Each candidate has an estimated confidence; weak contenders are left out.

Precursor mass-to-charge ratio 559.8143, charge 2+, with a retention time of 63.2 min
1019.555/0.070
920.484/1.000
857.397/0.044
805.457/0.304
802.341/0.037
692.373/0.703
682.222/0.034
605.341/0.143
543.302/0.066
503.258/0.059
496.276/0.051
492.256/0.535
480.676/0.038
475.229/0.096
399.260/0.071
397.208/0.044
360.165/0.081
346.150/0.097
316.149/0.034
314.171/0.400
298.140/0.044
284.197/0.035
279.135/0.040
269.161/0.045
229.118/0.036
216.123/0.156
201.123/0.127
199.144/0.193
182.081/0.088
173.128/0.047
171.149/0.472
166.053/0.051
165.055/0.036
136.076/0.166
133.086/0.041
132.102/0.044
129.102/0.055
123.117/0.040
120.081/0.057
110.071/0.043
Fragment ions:
- 182.081: y1 +Y
- 492.256: y4 +PGR
- 605.341: y5 +I
- 692.373: y6 +S
- 805.457: y7 +I
- 920.484: y8 +D
- 1019.555: y9 +V
- 199.144: b2 +VV
- 314.171: b3 +D
- 475.229: y4-NH3
- 496.276: b5-H2O
- 171.149: a2
- 173.128: internal IS-CO
- 201.123: internal IS
- 229.118: internal DI
- 298.140: internal DIS-H2O
- 316.149: internal DIS
- 136.076: imm. Y
Best candidate: VVDISIPGRY, 0.99
Molecular formula: C51H83N13O15
Monoisotopic mass: 1117.6132 Da
Matched intensity: 79%
Bonds covered: 7 of 9
Source protein: Mucin-6 (MUC6, Q6W4X9)
Order not fixed by the main ion series: P7-R9

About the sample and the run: Derived from Homo sapiens. Conditions of this sample: extract: HLA-I bound peptides (immunoprecipitation). These peptides were analyzed without prior protease digestion. Run on Orbitrap Fusion Lumos, fragmented with HCD.